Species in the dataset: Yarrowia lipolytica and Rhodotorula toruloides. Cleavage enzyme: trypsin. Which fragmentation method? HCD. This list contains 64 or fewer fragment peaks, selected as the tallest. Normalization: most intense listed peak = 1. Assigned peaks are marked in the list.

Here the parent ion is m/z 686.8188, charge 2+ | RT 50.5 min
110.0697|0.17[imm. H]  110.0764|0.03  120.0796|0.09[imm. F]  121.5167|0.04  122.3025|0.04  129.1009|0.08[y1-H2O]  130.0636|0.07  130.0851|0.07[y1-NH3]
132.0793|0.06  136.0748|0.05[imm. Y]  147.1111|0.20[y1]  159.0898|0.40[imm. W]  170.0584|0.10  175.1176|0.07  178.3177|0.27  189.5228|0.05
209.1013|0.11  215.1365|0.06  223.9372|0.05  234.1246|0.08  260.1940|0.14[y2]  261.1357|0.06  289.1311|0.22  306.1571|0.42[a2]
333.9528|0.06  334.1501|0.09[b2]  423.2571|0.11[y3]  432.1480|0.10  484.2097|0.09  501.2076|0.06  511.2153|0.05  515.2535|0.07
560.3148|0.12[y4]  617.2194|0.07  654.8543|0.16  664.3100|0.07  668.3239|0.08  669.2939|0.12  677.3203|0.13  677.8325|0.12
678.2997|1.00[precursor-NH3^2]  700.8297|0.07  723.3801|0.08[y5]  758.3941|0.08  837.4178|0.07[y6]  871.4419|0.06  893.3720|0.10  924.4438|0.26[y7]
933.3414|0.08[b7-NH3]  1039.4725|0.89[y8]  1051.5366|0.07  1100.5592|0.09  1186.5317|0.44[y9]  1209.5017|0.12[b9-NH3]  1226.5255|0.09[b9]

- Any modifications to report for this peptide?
  No, none.

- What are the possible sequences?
  WFDSNYHYIK
Certainty: very strong
Could also be: none